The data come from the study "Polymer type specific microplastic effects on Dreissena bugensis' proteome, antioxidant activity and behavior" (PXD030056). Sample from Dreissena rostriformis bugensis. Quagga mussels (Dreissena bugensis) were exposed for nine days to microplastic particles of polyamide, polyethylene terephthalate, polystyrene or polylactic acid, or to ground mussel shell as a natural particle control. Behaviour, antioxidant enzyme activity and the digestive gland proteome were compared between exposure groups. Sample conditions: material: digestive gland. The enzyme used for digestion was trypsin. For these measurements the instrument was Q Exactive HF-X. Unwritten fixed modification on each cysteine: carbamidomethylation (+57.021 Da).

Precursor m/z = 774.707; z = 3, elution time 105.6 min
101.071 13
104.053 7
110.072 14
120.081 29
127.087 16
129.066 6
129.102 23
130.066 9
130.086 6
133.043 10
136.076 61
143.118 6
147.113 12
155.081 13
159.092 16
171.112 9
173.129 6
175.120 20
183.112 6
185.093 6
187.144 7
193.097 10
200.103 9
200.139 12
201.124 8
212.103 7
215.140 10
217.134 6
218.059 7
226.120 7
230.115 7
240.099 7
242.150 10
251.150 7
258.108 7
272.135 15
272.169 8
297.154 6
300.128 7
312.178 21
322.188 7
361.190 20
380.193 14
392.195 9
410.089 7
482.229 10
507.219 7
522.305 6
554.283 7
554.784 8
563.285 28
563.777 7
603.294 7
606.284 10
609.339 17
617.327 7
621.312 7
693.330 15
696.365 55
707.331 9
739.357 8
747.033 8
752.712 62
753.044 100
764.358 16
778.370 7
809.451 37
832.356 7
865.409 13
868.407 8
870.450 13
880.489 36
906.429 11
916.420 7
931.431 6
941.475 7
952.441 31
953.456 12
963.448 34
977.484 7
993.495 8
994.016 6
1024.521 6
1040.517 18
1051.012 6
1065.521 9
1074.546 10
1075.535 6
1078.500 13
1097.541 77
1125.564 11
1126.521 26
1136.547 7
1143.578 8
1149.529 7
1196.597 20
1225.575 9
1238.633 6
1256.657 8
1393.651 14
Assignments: 175.120 -> y1, 322.188 -> y2, 522.305 -> y4, 609.339 -> y5, 696.365 -> y6, 809.451 -> y7, 880.489 -> y8, 1040.517 -> y9, 1097.541 -> y10, 1196.597 -> y11, 251.150 -> b2, 380.193 -> b3, 707.331 -> b6, 778.370 -> b7, 906.429 -> b8, 963.448 -> b9, 482.229 -> b9^2, 1126.521 -> b10, 1225.575 -> b11, 764.358 -> y14-NH3^2, 101.071 -> Imm-Q, 110.072 -> Imm-H, 120.081 -> Imm-F, 133.043 -> Imm-C(cam), 136.076 -> Imm-Y
Hits: {"LHEPTEAQGYVGCALSSTVFR": "confident"}
Monoisotopic mass: 2321.1110 Da
Intensity explained: 39%
Cleavages seen: 16 of 20
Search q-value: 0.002